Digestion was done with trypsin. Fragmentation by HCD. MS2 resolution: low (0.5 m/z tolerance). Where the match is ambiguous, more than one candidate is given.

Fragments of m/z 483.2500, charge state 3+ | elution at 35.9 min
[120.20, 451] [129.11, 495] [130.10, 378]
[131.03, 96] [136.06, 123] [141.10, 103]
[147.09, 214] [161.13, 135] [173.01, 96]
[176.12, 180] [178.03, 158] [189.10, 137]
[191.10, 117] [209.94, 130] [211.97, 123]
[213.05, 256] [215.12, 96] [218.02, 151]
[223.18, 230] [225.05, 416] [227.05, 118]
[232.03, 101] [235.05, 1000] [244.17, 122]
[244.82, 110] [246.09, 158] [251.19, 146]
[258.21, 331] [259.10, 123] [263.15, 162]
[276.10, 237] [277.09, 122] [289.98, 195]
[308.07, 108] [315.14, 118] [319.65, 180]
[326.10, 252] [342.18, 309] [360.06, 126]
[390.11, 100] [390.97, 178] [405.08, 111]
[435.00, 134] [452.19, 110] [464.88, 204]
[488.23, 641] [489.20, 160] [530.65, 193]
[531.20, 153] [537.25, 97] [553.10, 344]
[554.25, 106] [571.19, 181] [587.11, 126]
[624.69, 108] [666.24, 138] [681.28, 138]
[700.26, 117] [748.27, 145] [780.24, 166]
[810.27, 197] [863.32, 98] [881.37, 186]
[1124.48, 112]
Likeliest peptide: EKETM[Oxidation]IIVPDEK (prob. 0.80) / KEETM[Oxidation]IIVPDEK (prob. 0.15)
Peak annotations, taking the likeliest candidate: 129.11 y1-H2O, 147.09 y1, 244.82 b4++ or y4++, 258.21 b2, 276.10 y2, 488.23 y4 or b4, 531.20 y9++, 748.27 b6